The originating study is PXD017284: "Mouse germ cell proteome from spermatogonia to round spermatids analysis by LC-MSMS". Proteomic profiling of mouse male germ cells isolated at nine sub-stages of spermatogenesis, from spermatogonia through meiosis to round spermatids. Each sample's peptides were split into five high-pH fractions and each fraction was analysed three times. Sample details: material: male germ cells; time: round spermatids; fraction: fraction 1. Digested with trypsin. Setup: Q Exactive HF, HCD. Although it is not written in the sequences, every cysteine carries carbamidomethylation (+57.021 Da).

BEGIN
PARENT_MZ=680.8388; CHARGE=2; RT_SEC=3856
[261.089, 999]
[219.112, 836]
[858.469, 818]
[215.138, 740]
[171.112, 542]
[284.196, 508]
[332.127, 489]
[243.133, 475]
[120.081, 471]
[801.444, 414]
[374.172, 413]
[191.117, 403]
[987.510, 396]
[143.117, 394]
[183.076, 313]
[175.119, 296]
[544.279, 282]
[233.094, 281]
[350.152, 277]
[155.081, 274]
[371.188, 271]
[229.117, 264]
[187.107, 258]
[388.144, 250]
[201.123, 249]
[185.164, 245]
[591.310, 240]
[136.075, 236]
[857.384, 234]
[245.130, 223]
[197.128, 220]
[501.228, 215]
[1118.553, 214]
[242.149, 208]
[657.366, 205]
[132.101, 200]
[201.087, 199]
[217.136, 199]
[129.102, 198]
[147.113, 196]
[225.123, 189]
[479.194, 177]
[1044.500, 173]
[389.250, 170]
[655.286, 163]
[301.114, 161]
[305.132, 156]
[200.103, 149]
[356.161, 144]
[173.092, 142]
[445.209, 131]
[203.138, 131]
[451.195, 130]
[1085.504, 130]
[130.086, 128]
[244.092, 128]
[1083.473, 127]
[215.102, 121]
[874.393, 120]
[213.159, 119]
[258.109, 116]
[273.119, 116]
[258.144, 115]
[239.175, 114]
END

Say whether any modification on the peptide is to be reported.
None.

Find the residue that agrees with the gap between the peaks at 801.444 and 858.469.
Gap 57.025: glycine (G), residue mass 57.021.

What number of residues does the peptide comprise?
It has 12 residues.

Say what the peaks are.
175.119 [y1 +R]; 389.250 [y3 +LT]; 591.310 [y5 +SD]; 801.444 [y7 +PI]; 858.469 [y8 +G]; 987.510 [y9 +E]; 1118.553 [y10 +M]; 243.133 [b2 +EL]; 374.172 [b3 +M]; 1085.504 [b10]; 225.123 [b2-H2O]; 356.161 [b3-H2O]; 215.138 [a2]

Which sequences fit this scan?
ELMEGPISDLTR
Est. probability: 99%
Other candidates: nothing close

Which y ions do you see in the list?
y1, y3, y5, y7, y8, y9 and y10.

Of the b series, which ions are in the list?
b2, b3 and b10.